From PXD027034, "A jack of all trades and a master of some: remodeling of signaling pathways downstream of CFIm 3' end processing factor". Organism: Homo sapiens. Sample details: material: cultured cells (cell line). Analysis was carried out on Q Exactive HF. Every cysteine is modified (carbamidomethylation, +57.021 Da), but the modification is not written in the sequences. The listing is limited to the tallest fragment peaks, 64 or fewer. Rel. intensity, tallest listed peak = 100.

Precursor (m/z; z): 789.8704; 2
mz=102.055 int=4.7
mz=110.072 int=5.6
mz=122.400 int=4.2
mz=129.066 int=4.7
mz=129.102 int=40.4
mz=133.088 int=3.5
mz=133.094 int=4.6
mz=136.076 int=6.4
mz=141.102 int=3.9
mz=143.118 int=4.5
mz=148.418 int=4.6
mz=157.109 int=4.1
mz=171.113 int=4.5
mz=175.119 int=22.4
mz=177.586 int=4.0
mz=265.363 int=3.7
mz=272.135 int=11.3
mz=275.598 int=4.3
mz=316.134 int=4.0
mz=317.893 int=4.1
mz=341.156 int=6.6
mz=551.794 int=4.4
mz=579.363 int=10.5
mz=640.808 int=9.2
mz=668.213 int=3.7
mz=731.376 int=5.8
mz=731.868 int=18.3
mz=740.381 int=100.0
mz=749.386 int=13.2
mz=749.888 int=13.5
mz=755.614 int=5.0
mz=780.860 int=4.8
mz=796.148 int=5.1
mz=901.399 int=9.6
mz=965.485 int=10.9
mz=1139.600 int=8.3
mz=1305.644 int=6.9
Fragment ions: none made
Ranking: no confident match
Observed mass: 1577.726 Da